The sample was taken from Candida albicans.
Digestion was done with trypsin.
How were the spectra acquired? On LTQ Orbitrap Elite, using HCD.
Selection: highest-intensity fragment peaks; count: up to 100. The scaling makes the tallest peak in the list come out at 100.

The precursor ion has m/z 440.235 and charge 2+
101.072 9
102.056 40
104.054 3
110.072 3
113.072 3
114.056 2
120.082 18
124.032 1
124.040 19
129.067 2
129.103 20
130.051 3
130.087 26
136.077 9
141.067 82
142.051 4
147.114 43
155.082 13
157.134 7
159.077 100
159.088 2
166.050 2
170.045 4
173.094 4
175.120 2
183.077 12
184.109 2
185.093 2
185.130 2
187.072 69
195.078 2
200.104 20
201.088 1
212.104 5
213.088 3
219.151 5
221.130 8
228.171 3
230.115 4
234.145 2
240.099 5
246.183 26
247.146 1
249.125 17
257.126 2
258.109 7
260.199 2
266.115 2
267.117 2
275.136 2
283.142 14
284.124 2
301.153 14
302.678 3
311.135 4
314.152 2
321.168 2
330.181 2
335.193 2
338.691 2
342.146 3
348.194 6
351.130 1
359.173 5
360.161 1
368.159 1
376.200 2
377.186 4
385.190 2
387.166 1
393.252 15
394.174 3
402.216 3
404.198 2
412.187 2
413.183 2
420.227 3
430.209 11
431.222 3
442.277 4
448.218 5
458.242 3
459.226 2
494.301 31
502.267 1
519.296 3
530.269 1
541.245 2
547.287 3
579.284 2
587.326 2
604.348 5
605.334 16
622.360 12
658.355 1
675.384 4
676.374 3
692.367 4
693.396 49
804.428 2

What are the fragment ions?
[(147.11, "y(1) +K"), (246.18, "y(2) +V"), (393.25, "y(3) +F"), (494.30, "y(4) +T"), (622.36, "y(5) +Q"), (693.40, "y(6) +A"), (187.07, "b(2) +GE"), (258.11, "b(3) +A"), (129.10, "y(1)-H2O"), (130.09, "y(1)-NH3"), (228.17, "y(2)-H2O"), (604.35, "y(5)-H2O"), (605.33, "y(5)-NH3"), (302.68, "y(5)-H2O²⁺"), (675.38, "y(6)-H2O"), (676.37, "y(6)-NH3"), (338.69, "y(6)-NH3²⁺"), (804.43, "y(7)-H2O"), (240.10, "b(3)-H2O"), (368.16, "b(4)-H2O"), (159.08, "a(2)"), (230.12, "a(3)"), (173.09, "int. EA-CO"), (183.08, "int. EA-H2O"), (200.10, "int. AQ"), (201.09, "int. EA"), (219.15, "int. FV-CO"), (221.13, "int. TF-CO"), (247.15, "int. FV"), (249.13, "int. TF"), (283.14, "int. AQT-H2O"), (301.15, "int. AQT"), (330.18, "int. TFV-H2O"), (348.19, "int. TFV"), (359.17, "int. QTF-H2O"), (377.19, "int. QTF"), (101.07, "imm Q"), (102.06, "imm E"), (120.08, "imm F")]

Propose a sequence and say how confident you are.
{"GEAQTFVK": "99%"}

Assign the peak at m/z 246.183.
mz=246.183; ion=y(2); description=the last 2 residues (VK), charge 1+